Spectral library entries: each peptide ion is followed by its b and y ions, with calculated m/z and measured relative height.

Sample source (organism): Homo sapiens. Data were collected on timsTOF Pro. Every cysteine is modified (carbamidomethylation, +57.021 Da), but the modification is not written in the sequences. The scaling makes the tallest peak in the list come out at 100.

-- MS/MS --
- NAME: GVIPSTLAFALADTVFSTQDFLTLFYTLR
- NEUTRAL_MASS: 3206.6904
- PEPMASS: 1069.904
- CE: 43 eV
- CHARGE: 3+
mass/charge,Abund,Ion
270.181,52,b3
389.251,27,y3
552.314,70,y4
555.314,61,b6
587.337,37,y9^2
668.398,54,b7
699.382,21,y5
739.435,26,b8
759.404,58,y12^2
812.466,77,y6
876.454,38,y14^2
886.503,45,b9
913.514,11,y7
925.988,63,y15^2
957.540,23,b10
976.512,37,y16^2
1026.598,27,y8
1069.544,22,y18^2
1070.625,38,b11
1141.662,35,b12
1161.604,29,y20^2
1173.667,28,y9
1270.657,64,y22^2
1288.694,29,y10
1469.766,100,y26^2

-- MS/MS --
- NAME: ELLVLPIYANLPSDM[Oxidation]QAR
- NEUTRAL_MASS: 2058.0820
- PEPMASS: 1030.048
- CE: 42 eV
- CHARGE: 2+
mass/charge,Abund,Ion
243.134,100,b2
356.218,65,b3
455.286,33,b4
568.370,55,b5
820.362,22,y7
1047.489,25,y9

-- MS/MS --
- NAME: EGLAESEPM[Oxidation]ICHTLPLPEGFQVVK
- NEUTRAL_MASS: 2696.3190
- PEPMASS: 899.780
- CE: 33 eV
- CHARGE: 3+
mass/charge,Abund,Ion
300.155,55,b3
371.193,34,b4
452.250,51,y8^2
500.235,26,b5
557.319,38,y10^2
587.267,34,b6
716.310,18,b7
792.855,37,b14^2
813.362,10,b8
897.924,28,b16^2
903.493,55,y8
960.398,35,b9
991.516,100,y17^2
1056.037,30,y18^2
1099.553,32,y19^2
1113.630,32,y10
1164.074,38,y20^2
1199.593,28,y21^2
1256.135,43,y22^2

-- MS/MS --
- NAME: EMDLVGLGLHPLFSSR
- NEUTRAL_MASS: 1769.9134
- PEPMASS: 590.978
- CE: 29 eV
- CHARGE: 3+
mass/charge,Abund,Ion
261.090,16,b2
353.698,16,y6^2
376.117,10,b3
422.227,23,y7^2
478.769,16,y8^2
496.251,9,y4
507.280,19,y9^2
563.822,16,y10^2
588.270,15,b5
592.333,100,y11^2
609.336,4,y5
638.342,31,b12^2
641.867,49,y12^2
645.291,10,b6
698.409,25,y13^2
706.388,44,y6
755.922,10,y14^2
843.447,16,y7
956.531,5,y8
1013.553,9,y9
1183.658,10,y11
1282.727,12,y12

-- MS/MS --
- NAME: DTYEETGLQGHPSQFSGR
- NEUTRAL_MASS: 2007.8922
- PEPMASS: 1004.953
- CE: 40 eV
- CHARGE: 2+
mass/charge,Abund,Ion
466.241,72,y4
509.188,88,b4
638.230,67,b5
739.278,49,b6
778.384,88,y7
915.443,65,y8
1037.442,44,b9
1100.523,15,y10
1213.607,100,y11
1270.629,17,y12

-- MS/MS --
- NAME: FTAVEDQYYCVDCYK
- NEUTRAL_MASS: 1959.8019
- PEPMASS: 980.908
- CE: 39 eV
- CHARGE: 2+
mass/charge,Abund,Ion
249.123,39,b2
310.176,81,y2
320.160,37,b3
419.229,79,b4
470.207,31,y3
548.271,13,b5
585.234,100,y4
663.298,46,b6
684.302,47,y5
791.357,7,b7
844.333,75,y6
954.420,45,b8
1007.396,22,y7
1117.484,5,b9
1170.459,15,y8
1277.514,18,b10
1298.518,15,y9
1413.545,19,y10

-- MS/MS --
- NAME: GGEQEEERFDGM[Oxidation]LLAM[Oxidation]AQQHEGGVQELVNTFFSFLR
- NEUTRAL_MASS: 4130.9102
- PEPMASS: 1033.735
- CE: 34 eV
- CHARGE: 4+
mass/charge,Abund,Ion
435.271,65,y3
522.303,70,y4
669.372,49,y5
686.867,58,y11^2
747.812,100,b13^2
816.440,65,y6
915.380,33,b8
917.488,42,y7
990.502,38,y17^2
1031.531,52,y8
1130.599,43,y9
1210.018,50,b21^2
1445.124,78,b26^2

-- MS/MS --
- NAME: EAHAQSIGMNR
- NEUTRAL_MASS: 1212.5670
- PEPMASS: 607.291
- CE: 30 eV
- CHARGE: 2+
mass/charge,Abund,Ion
338.146,100,b3
409.183,37,b4
477.224,64,y4
537.242,4,b5
590.308,69,y5
624.274,27,b6
677.340,52,y6
737.358,49,b7
805.398,38,y7
876.436,23,y8
1013.495,23,y9

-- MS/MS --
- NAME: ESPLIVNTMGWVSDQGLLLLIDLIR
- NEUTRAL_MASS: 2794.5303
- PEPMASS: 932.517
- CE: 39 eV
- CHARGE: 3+
mass/charge,Abund,Ion
288.203,65,y2
401.287,62,y3
427.219,45,b4
484.829,72,y8^2
516.314,64,y4
540.303,99,b5
629.398,100,y5
639.371,65,b6
691.424,45,y12^2
742.482,24,y6
753.414,61,b7
855.566,41,y7
877.514,84,y15^2
968.650,37,y8
985.502,28,b9
1022.069,57,y18^2
1042.524,28,b10
1079.090,44,y19^2
1081.734,38,y9
1138.756,52,y10

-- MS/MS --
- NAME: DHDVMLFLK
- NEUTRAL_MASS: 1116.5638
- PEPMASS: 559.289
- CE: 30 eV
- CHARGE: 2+
mass/charge,Abund,Ion
253.093,89,b2
260.197,93,y2
368.120,56,b3
407.265,100,y3
467.188,59,b4
520.349,53,y4
598.229,68,b5
651.390,64,y5
711.313,89,b6
750.458,48,y6
858.381,26,b7
865.485,50,y7
971.466,18,b8

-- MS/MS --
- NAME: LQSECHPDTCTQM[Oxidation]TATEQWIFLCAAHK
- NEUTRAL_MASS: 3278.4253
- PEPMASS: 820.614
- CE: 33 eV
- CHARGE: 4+
mass/charge,Abund,Ion
426.246,85,y4
458.225,51,b4
480.260,82,y8^2
586.277,67,y5
699.361,53,y6
729.293,40,b12^2
752.374,60,y12^2
846.429,39,y7
888.853,50,b15^2
959.513,26,y8
1026.488,62,y17^2
1067.927,100,b18^2
1068.442,67,b9
1217.509,31,b20^2

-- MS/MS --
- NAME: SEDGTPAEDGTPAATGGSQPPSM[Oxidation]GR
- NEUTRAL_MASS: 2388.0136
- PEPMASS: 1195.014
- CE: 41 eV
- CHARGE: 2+
mass/charge,Abund,Ion
563.261,31,y5
587.231,39,b6
660.313,38,y6
788.372,65,y7
989.447,12,y10
1060.406,69,b11
1090.495,100,y11
1329.622,39,y14

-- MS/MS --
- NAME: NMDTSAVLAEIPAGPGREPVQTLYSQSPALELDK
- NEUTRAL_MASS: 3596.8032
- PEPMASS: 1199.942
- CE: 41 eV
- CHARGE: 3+
mass/charge,Abund,Ion
246.091,82,b2
361.118,33,b3
462.165,48,b4
549.197,100,b5
620.234,47,b6
719.303,86,b7
785.440,21,y7
832.387,73,b8
872.472,20,y8
903.424,45,b9
905.444,50,b18^2
959.494,27,y17^2
1032.467,27,b10
1087.563,43,y10
1118.057,36,b22^2
1145.551,24,b11
1178.611,48,y22^2
1227.137,50,y23^2
1256.131,49,b24^2
1283.679,29,y24^2
1370.662,29,b14
1489.795,45,y28^2

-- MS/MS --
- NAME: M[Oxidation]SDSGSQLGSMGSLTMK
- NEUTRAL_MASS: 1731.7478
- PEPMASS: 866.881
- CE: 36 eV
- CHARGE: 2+
mass/charge,Abund,Ion
235.075,44,b2
350.102,37,b3
437.134,61,b4
581.187,20,b6
709.246,100,b7
966.383,19,b10
1383.661,39,y14